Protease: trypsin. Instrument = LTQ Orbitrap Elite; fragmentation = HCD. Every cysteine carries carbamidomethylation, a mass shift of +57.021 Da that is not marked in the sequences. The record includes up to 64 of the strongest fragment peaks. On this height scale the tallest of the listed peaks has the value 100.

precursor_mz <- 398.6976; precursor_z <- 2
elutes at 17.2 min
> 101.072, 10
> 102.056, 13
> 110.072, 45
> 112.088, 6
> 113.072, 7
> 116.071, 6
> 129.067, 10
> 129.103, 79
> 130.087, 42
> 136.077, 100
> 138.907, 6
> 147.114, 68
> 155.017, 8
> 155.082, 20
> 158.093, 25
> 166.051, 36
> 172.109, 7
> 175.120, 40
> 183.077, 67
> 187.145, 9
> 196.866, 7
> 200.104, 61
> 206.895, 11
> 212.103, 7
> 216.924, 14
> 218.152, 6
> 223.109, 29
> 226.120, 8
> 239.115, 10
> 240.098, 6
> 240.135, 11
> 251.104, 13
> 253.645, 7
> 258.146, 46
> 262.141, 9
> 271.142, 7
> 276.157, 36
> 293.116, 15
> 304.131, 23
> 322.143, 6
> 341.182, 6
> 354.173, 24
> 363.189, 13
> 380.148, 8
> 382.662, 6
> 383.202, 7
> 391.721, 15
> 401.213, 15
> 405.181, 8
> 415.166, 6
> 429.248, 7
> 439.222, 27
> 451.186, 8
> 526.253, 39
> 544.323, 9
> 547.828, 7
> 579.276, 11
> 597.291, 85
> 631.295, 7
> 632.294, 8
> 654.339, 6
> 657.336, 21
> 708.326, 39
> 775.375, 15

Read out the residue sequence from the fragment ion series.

The precursor has m/z 398.6976 and charge 2+, which gives a neutral mass of 795.381 Da.

y series, C-terminal end first, starting from the mass of water plus a proton (19.018):
y1 147.114: +128.096 = K
y2 276.157: +129.043 = E
y3 439.222: +163.065 = Y
y4 526.253: +87.031 = S
y5 597.291: +71.038 = A
Intact peptide (MH+) less the final y ion: 199.10 = perhaps A + Q (order unknown)

b series, reading in from the N-terminus, initial value a proton (1.007):
b2 200.104: +199.097 = perhaps A + Q (order unknown)
b3 271.142: +71.038 = A

So far the sequence reads <gap 199.097>ASYEK, with masses in place of the unread parts.

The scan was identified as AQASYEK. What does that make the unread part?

Gap 199.097 -> AQ (199.096)
The whole peptide comes to 795.376 Da, against 795.381 measured.

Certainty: 99%
Annotation: 136.077 [imm Y], 597.291 [y5], 129.103 [y1-H2O], 147.114 [y1], 183.077 [b2-NH3], 200.104 [b2], 258.146 [y2-H2O], 130.087 [y1-NH3], 708.326 [y6-NH3], 526.253 [y4], 276.157 [y2], 223.109 [int. SY-CO], 439.222 [y3], 354.173 [y6-H2O^2], 304.131 [int. ASY-H2O], 293.116 [int. YE], 251.104 [int. SY], 102.056 [imm E], 579.276 [y5-H2O], 101.072 [imm Q], 451.186 [int. ASYE], 380.148 [int. SYE], 271.142 [b3], 172.109 [a2], 322.143 [int. ASY]